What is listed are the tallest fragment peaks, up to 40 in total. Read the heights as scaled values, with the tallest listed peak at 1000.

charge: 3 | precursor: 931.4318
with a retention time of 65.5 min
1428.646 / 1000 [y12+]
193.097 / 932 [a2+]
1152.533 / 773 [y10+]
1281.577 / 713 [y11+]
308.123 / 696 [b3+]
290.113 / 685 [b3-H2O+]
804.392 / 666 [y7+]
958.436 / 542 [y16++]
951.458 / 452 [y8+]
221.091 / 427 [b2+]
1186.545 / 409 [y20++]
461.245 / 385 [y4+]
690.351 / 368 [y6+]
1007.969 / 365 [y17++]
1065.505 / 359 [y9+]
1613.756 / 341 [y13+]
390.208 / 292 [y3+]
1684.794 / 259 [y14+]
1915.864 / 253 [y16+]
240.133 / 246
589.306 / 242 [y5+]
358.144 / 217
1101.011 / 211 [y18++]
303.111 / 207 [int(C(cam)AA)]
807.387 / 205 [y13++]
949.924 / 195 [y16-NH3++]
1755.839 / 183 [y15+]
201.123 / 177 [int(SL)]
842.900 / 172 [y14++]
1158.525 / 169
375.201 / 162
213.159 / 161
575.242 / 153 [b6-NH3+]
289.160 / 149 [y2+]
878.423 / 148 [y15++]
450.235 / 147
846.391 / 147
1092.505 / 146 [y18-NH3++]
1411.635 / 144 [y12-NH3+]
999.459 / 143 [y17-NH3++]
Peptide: GYSLGNWVC(cam)AAK(cam)FESNFNTQATNR
Posterior probability: 90%
Other contenders: -
Explained intensity: 91%; Cleavages seen: 20 of 23; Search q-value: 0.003; Species: Gallus gallus

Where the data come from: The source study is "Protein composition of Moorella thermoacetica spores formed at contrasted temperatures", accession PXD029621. Species of origin: Moorella thermoacetica ATCC 39073. Conditions of this sample: strain: ATCC 39073; material: spores; treatment: sporulation at 55 °C; medium: meat liver agar; extract: total spore protein extract. For digestion, trypsin was used. Acquisition: HCD on Exactive Plus.